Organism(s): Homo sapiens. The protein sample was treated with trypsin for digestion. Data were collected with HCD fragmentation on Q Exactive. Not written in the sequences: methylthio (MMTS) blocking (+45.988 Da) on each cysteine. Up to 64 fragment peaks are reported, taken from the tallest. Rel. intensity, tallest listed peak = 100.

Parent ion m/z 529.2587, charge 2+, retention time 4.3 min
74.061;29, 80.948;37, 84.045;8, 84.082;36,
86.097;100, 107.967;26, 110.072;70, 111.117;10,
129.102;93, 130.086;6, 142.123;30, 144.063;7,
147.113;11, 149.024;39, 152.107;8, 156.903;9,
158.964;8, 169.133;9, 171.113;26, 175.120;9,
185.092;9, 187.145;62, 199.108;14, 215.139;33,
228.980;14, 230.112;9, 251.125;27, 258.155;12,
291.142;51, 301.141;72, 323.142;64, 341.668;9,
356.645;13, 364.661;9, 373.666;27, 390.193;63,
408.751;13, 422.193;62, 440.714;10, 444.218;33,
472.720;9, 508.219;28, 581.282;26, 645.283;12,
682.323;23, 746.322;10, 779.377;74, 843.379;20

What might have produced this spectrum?
LTPTHGEM[Oxidation]R, 99%

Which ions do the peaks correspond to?
86.10 -> immonium L/I, 779.38 -> y7-64, 110.07 -> immonium H, 323.14 -> y5^2, 390.19 -> y7-64^2, 187.15 -> a2, 422.19 -> y7^2, 291.14 -> y5-64^2, 444.22 -> y4-64, 215.14 -> b2, 74.06 -> immonium T, 508.22 -> y4, 373.67 -> y6^2, 581.28 -> y5-64, 843.38 -> y7, 258.16 -> y2-64, 645.28 -> y5, 746.32 -> y6, 341.67 -> y6-64^2, 472.72 -> y8^2, 175.12 -> y1, 364.66 -> y6-18^2, 84.05 -> immonium E-18